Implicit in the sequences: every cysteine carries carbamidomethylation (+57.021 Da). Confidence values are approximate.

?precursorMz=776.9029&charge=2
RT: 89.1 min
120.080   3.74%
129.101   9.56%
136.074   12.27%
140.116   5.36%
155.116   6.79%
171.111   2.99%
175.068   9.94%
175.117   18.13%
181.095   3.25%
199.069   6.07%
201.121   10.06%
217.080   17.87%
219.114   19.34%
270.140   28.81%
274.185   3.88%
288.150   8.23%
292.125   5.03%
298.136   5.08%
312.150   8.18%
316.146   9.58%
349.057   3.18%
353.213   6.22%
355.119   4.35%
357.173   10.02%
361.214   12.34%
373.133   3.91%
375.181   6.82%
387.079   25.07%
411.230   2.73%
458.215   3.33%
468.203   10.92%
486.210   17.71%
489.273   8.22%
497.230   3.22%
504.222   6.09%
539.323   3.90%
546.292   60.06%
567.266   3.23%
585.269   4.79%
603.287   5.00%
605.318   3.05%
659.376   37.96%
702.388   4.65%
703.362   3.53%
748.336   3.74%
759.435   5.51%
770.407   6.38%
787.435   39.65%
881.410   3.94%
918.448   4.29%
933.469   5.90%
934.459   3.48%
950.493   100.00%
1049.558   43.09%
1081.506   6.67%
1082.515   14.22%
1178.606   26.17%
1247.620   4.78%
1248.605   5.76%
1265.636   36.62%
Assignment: SSLSEVYQIGQSVR (99%)
Modified residues: none
Chemical formula: C66H109N19O24
Calculated monoisotopic mass: 1551.7893 Da
Error: +1.3 ppm
Cleavages seen: 12 of 13
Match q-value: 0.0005
Assigned peaks: 950.493 y8 | 546.292 y5 | 1049.558 y9 | 787.435 y7 | 659.376 y6 | 1265.636 y11 | 270.140 b3-H2O | 1178.606 y10 | 175.117 y1 | 217.080 SE internal | 486.210 b5-H2O | 361.214 y3 | 136.074 imm Y | 201.121 SL internal | 357.173 b4-H2O | 175.068 b2 | 316.146 SEV internal | 288.150 b3 | 489.273 y4 | 375.181 b4 | 770.407 y7-NH3 | 504.222 b5 | 199.069 SE-H2O internal | 933.469 y8-NH3 | 1248.605 y11-NH3 | 298.136 SEV-H2O internal | 292.125 YQ internal | 603.287 b6 | 585.269 b6-H2O | 1247.620 y11-H2O | 274.185 y2 | 748.336 b7-H2O | 171.111 IG internal

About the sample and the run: Conditions of this sample: organism: Nicotiana benthamiana. Digestion was done with trypsin. These are HCD spectra acquired on Orbitrap Exploris 480.